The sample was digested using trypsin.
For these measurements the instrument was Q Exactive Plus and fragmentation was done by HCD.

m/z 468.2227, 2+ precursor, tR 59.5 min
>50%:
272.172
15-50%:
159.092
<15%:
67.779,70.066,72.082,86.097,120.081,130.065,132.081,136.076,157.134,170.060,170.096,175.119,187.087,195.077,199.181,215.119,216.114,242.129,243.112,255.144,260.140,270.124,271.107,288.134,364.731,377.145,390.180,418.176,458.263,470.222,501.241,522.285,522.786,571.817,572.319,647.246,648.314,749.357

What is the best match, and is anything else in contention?
WTFNDPR
Match confidence: firm
Not ruled out: nothing close

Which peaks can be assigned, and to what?
70.07 immonium P, 120.08 immonium F, 159.09 immonium W, 175.12 y1, 255.14 y2-NH3, 260.14 a2, 270.12 b2-H2O, 272.17 y2, 288.13 b2, 377.15 int(FND), 501.24 y4, 647.25 b5-NH3, 648.31 y5, 749.36 y6

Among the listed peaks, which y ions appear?
y1, y2, y4, y5 and y6.